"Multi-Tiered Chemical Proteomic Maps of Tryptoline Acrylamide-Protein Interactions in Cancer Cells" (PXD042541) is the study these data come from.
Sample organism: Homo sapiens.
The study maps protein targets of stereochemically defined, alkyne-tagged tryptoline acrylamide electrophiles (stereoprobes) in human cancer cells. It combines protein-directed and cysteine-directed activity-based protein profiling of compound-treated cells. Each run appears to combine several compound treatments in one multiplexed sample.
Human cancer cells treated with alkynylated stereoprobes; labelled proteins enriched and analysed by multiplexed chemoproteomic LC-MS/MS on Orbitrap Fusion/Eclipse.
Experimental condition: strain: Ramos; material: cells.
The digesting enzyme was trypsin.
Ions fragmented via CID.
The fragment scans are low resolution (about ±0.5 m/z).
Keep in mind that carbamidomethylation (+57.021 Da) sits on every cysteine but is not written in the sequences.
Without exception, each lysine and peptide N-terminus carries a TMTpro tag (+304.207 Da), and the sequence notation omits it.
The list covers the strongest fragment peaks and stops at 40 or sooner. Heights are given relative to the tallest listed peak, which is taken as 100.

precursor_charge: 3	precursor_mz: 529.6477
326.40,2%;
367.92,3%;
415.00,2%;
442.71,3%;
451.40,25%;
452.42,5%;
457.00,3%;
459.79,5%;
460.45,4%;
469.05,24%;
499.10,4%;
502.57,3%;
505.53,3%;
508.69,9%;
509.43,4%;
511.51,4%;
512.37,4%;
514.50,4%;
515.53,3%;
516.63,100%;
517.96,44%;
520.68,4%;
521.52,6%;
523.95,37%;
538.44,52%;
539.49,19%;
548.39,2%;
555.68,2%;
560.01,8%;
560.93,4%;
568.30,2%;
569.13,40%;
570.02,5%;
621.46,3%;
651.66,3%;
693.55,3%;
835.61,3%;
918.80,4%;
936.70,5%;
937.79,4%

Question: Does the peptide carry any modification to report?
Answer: No modifications to list.

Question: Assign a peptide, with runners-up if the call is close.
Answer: SINTDTLSK
Reliability: firm

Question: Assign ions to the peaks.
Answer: [(451.40, "y(1)"), (452.42, "y(1)+i"), (469.05, "b(6)(2+)"), (505.53, "b(2)"), (516.63, "b(7)-H2O(2+)"), (523.95, "parent-H2O(3+)"), (538.44, "y(2)"), (539.49, "y(2)+i"), (569.13, "b(8)(2+)"), (651.66, "y(3)"), (835.61, "b(5)"), (936.70, "b(6)"), (937.79, "b(6)+i")]